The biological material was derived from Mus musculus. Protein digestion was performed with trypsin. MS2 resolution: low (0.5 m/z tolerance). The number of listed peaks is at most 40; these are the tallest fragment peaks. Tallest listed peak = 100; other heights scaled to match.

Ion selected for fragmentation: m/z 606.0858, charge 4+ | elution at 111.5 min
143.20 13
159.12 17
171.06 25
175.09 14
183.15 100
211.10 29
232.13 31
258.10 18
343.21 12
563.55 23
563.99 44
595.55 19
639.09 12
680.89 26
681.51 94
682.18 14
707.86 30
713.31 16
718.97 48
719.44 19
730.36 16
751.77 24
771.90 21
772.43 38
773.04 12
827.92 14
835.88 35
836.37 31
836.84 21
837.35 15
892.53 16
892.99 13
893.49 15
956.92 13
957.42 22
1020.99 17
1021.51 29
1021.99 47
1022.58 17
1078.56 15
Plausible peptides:
1. VAPLGAELQESARQKLQELQGR | very strong
Mods: none
Formula: C103H177N33O34
Monoisotopic mass: 2420.3136 Da
Mass error: +0.2 ppm
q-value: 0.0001
From protein: Apolipoprotein A-I (Apoa1, Q00623)
Measured neutral mass: 2420.314 Da
Fragment matches:
a2: 143.20
b2: 171.06
y1: 175.09
y2: 232.13
y3-17: 343.21
y15(3+): 595.55
y18(3+): 681.51
y12(2+): 707.86
y19(3+): 718.97
y6: 730.36
y13(2+): 771.90
y14(2+): 835.88
y15(2+): 892.53
y16(2+): 957.42
y18(2+): 1021.51